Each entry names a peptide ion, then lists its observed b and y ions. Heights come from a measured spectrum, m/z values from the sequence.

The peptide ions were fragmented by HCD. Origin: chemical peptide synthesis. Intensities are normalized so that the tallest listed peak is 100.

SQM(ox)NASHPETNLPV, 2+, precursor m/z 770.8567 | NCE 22
215.139[100] (y(2)), 216.098[2] (b(2)), 328.223[5] (y(3)), 363.133[1] (b(3)), 442.266[1] (y(4)), 477.176[1] (b(4)), 499.703[1] (b(9)^2+), 543.314[1] (y(5)), 548.213[1] (b(5)), 550.227[1] (b(10)^2+)
607.249[9] (b(11)^2+), 635.245[1] (b(6)), 663.311[1] (y(12)^2+), 663.791[30] (b(12)^2+), 712.317[7] (b(13)^2+), 769.409[2] (y(7)), 772.304[4] (b(7)), 906.468[1] (y(8)), 993.500[1] (y(9)), 998.400[1] (b(9))
1064.537[1] (y(10)), 1099.447[1] (b(10)), 1178.580[1] (y(11)), 1213.490[3] (b(11)), 1325.615[1] (y(12)), 1326.574[52] (b(12))

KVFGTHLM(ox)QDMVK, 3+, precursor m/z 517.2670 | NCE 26
147.113[22] (y(1)), 228.171[3] (b(2)), 246.181[3] (y(2)), 335.687[7] (b(6)^2+), 377.222[7] (y(3)), 392.229[2] (b(7)^2+), 440.717[3] (y(7)^2+), 509.246[7] (y(8)^2+), 559.770[2] (y(9)^2+), 587.290[24] (b(10)^2+)
588.281[19] (y(10)^2+), 652.810[16] (b(11)^2+), 661.815[100] (y(11)^2+), 670.367[11] (b(6)), 702.344[9] (b(12)^2+), 711.349[67] (y(12)^2+), 767.343[9] (y(6)), 880.427[8] (y(7))

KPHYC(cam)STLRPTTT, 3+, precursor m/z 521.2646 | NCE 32
120.066[100] (y(1)), 221.113[18] (y(2)), 226.155[49] (b(2)), 343.658[12] (b(5)^2+), 363.214[23] (b(3)), 387.174[8] (b(6)^2+), 437.697[11] (b(7)^2+), 526.277[9] (b(4)), 572.290[16] (b(9)^2+), 575.315[28] (y(5))
600.290[11] (y(10)^2+), 668.819[10] (y(11)^2+), 671.340[37] (b(11)^2+), 686.308[14] (b(5)), 688.399[51] (y(6)), 717.346[9] (y(12)^2+), 721.864[17] (b(12)^2+), 789.446[28] (y(7)), 876.479[53] (y(8)), 1036.509[13] (y(9))
1199.573[15] (y(10))

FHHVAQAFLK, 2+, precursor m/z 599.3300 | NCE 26
147.113[11] (y(1)), 260.197[4] (y(2)), 285.135[88] (b(2)), 422.194[22] (b(3)), 457.266[39] (y(8)^2+), 469.735[9] (b(8)^2+), 521.262[10] (b(4)), 525.796[28] (y(9)^2+), 526.277[12] (b(9)^2+), 677.398[22] (y(6))
776.466[28] (y(7)), 791.395[4] (b(7)), 913.525[100] (y(8)), 938.463[5] (b(8)), 1051.547[5] (b(9))

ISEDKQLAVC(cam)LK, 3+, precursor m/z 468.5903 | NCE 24
147.113[1] (y(1)), 201.123[5] (b(2)), 260.152[1] (y(4)^2+), 260.197[1] (y(2)), 295.670[1] (y(5)^2+), 351.177[1] (b(6)^2+), 352.212[1] (y(6)^2+), 407.719[1] (b(7)^2+), 416.241[1] (y(7)^2+), 420.228[5] (y(3))
443.237[1] (b(8)^2+), 445.193[1] (b(4)), 480.289[3] (y(8)^2+), 492.772[1] (b(9)^2+), 519.296[8] (y(4)), 537.802[7] (y(9)^2+), 573.288[1] (b(5)), 590.333[10] (y(5)), 602.324[18] (y(10)^2+), 645.840[100] (y(11)^2+)
701.346[5] (b(6)), 703.417[5] (y(6)), 814.430[1] (b(7)), 831.476[3] (y(7)), 885.468[1] (b(8)), 959.571[1] (y(8)), 1074.598[1] (y(9)), 1144.567[1] (b(10))

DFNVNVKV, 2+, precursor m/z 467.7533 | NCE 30
118.086[10] (y(1)), 246.181[56] (y(2)), 263.103[37] (b(2)), 336.706[1] (y(6)^2+), 345.250[14] (y(3)), 377.146[25] (b(3)), 409.214[1] (b(7)^2+), 410.240[4] (y(7)^2+), 459.293[38] (y(4)), 476.214[8] (b(4))
558.361[33] (y(5)), 590.257[4] (b(5)), 672.404[100] (y(6)), 689.325[7] (b(6)), 819.472[1] (y(7))

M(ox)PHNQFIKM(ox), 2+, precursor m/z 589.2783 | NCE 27
166.053[34] (y(1)), 245.095[7] (b(2)), 294.148[23] (y(2)), 382.154[3] (b(3)), 386.166[2] (b(6)^2+), 407.232[3] (y(3)), 467.234[100] (y(7)^2+), 554.301[2] (y(4)), 624.256[3] (b(5)), 796.402[7] (y(6))
884.408[22] (b(7)), 933.461[11] (y(7)), 1012.503[8] (b(8)), 1030.514[2] (y(8))

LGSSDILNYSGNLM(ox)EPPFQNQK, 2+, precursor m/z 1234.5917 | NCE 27
147.113[2] (y(1)), 258.145[3] (b(3)), 275.171[3] (y(2)), 389.214[12] (y(3)), 460.204[10] (b(5)), 517.273[8] (y(4)), 573.288[13] (b(6)), 681.330[2] (y(11)^2+), 686.372[5] (b(7)), 761.394[7] (y(6))
800.415[6] (b(8)), 858.447[100] (y(7)), 963.478[9] (b(9)), 987.489[12] (y(8)), 1050.510[3] (b(10)), 1134.525[8] (y(9)), 1247.609[7] (y(10)), 1334.659[4] (b(13)), 1361.652[3] (y(11)), 1418.673[10] (y(12))
1481.694[3] (b(14)), 1505.705[18] (y(13)), 1610.737[9] (b(15)), 1668.769[8] (y(14)), 1782.812[6] (y(15)), 1895.896[3] (y(16))

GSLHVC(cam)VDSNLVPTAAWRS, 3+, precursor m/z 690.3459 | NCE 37
145.061[1] (b(2)), 262.151[1] (y(2)), 394.706[6] (y(7)^2+), 395.204[10] (b(4)), 434.703[1] (b(8)^2+), 448.230[2] (y(3)), 494.272[15] (b(5)), 519.267[5] (y(4)), 590.305[14] (y(5)), 591.782[5] (b(11)^2+)
654.303[8] (b(6)), 691.352[15] (y(6)), 753.371[9] (b(7)), 788.405[100] (y(7)), 811.404[1] (b(16)^2+), 868.398[11] (b(8)), 887.473[5] (y(8)), 955.430[6] (b(9)), 1069.473[22] (b(10)), 1182.557[7] (b(11))
1281.626[1] (b(12))

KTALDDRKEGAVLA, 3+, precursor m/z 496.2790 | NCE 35
203.139[72] (y(2)), 230.150[9] (b(2)), 479.769[11] (y(9)^2+), 529.298[22] (b(5)), 557.796[5] (b(10)^2+), 593.315[63] (b(11)^2+), 593.825[32] (y(11)^2+), 629.344[35] (y(12)^2+), 642.849[100] (b(12)^2+), 644.325[8] (b(6))
679.867[18] (y(13)^2+), 699.391[8] (b(13)^2+)

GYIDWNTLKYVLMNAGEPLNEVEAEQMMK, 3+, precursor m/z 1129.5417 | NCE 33
147.113[15] (y(1)), 221.092[25] (b(2)), 278.153[16] (y(2)), 334.176[11] (b(3)), 409.194[20] (y(3)), 449.203[14] (b(4)), 537.252[26] (y(4)), 546.280[4] (b(9)^2+), 627.811[4] (b(10)^2+), 635.282[10] (b(5))
666.295[29] (y(5)), 677.346[11] (b(11)^2+), 709.836[47] (y(12)^2+), 733.888[4] (b(12)^2+), 737.332[45] (y(6)), 749.325[3] (b(6)), 850.373[13] (b(7)), 866.375[56] (y(7)), 891.948[11] (b(15)^2+), 963.457[13] (b(8))
965.443[37] (y(8)), 1091.552[9] (b(9)), 1094.486[23] (y(9)), 1208.529[42] (y(10)), 1254.615[32] (b(10)), 1321.613[13] (y(11)), 1353.684[29] (b(11)), 1418.665[100] (y(12)), 1466.768[18] (b(12)), 1547.708[5] (y(13))
1597.808[6] (b(13)), 1604.729[18] (y(14))

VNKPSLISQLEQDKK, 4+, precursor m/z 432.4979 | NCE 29
138.108[4] (y(2)^2+), 147.113[18] (y(1)), 214.119[5] (b(2)), 275.208[40] (y(2)), 320.195[2] (b(6)^2+), 342.214[3] (b(3)), 363.536[2] (y(9)^3+), 376.737[3] (b(7)^2+), 380.714[9] (y(6)^2+), 390.235[9] (y(3))
420.253[4] (b(8)^2+), 430.242[2] (y(11)^3+), 444.743[9] (y(7)^2+), 462.593[6] (y(12)^3+), 484.282[3] (b(9)^2+), 488.259[83] (y(8)^2+), 505.291[10] (y(13)^3+), 518.293[23] (y(4)), 526.298[9] (b(5)), 543.305[33] (y(14)^3+)
544.801[34] (y(9)^2+), 601.343[7] (y(10)^2+), 639.382[39] (b(6)), 644.859[8] (y(11)^2+), 647.336[48] (y(5)), 693.385[100] (y(12)^2+), 752.466[5] (b(7)), 757.433[2] (y(13)^2+), 760.420[55] (y(6)), 839.499[3] (b(8))
888.479[8] (y(7)), 967.557[2] (b(9)), 975.511[32] (y(8)), 1088.595[5] (y(9))

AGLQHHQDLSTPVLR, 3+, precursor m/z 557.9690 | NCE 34
129.066[5] (b(2)), 175.119[21] (y(1)), 242.150[9] (b(3)), 242.666[24] (y(4)^2+), 288.203[6] (y(2)), 293.190[1] (y(5)^2+), 322.667[2] (b(6)^2+), 386.696[10] (b(7)^2+), 387.271[11] (y(3)), 444.210[93] (b(8)^2+)
484.324[100] (y(4)), 500.752[13] (b(9)^2+), 507.267[8] (b(5)), 544.268[8] (b(10)^2+), 583.320[15] (y(10)^2+), 585.372[28] (y(5)), 644.326[16] (b(6)), 651.849[15] (y(11)^2+), 672.404[72] (y(6)), 715.879[3] (y(12)^2+)
772.421[6] (y(13)^2+), 785.488[27] (y(7)), 800.931[9] (y(14)^2+), 887.412[14] (b(8)), 900.515[21] (y(8)), 1000.496[3] (b(9)), 1028.573[17] (y(9)), 1165.632[9] (y(10))